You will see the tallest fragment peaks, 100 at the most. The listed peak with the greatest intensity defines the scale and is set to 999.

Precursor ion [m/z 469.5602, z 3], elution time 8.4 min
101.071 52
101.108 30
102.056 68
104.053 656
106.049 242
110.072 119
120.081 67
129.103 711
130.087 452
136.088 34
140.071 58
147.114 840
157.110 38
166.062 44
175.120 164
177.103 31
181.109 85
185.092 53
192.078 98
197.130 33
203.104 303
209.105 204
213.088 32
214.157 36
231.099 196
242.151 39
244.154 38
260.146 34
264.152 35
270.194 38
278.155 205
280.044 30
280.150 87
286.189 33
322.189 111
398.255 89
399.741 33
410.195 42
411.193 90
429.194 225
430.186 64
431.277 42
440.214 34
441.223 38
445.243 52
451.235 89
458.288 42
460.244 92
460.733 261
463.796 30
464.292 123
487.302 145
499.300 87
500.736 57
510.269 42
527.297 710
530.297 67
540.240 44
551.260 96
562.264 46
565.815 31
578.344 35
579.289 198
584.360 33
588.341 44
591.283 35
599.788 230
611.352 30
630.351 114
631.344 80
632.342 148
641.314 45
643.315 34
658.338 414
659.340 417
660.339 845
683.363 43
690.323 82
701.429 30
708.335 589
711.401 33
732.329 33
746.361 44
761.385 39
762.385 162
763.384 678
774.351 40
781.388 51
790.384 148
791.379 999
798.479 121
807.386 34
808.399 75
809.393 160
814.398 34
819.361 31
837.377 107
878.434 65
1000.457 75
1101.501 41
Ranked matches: {"AHPTGEMNKHER": "80%"}
Measured neutral mass: 1405.659 Da
Marked peaks: y1 175.120, y3 441.223, y5 683.363, y6 814.398, y8 1000.457, y8^2 500.736, y9 1101.501, y9^2 551.260, y10^2 599.788, b2 209.105, y1-18 157.110, y10-17^2 591.283, a2 181.109, immonium K 101.108, immonium E 102.056, immonium M 104.053, immonium H 110.072

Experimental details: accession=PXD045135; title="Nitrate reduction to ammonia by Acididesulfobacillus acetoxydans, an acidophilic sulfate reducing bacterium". Origin (species): Acididesulfobacillus acetoxydans. The sample: strain: DSM 29876; material: cells; medium: anoxic basal medium with glycerol and yeast extract; time: mid-exponential phase; treatment: nitrate as electron acceptor (20 mM nitrate). The digestion used trypsin. Spectra were recorded on Orbitrap Exploris 480 using HCD fragmentation.